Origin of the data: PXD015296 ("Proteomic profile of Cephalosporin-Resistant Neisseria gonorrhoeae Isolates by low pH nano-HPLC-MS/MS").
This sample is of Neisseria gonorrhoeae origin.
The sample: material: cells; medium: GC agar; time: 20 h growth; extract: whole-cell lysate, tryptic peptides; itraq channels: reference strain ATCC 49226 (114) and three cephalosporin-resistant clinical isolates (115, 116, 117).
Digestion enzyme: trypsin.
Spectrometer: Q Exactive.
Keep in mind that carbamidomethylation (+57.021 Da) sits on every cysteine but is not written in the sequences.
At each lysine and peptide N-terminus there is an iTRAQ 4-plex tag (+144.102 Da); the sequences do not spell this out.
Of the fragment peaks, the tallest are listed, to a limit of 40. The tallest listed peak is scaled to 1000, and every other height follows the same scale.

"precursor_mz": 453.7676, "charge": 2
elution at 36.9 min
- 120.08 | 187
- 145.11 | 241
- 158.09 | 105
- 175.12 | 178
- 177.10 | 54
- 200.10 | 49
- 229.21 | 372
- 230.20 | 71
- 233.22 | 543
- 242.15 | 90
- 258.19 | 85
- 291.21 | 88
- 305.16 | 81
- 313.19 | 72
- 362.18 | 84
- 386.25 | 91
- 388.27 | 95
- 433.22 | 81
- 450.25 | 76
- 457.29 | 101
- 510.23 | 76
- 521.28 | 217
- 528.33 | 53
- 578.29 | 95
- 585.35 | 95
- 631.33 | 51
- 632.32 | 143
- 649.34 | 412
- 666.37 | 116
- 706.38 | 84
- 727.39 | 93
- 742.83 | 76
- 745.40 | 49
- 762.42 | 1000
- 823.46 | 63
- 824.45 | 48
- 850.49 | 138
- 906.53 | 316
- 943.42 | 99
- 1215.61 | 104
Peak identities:
175.12,y1 +R
450.25,y4 +AGF
521.28,y5 +A
649.34,y6 +Q
258.19,b1 +L
386.25,b2 +Q
457.29,b3 +A
528.33,b4 +A
585.35,b5 +G
158.09,y1-NH3
305.16,y2-NH3
362.18,y3-NH3
433.22,y4-NH3
632.32,y6-NH3
230.20,a1
906.53,parent
200.10,internal AAG
120.08,imm(F)
145.11,whole tag
Proposed peptide: LQAAGFR, probability 99%
Modified residues: only the fixed ones
Formula: C38[13C]3H67N12[15N]O10
Monoisotopic mass: 905.5205 Da
Error: +0.2 ppm
Intensity explained: 44%
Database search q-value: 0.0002
Observed mass: 905.521 Da
Order not shown by the fragments: none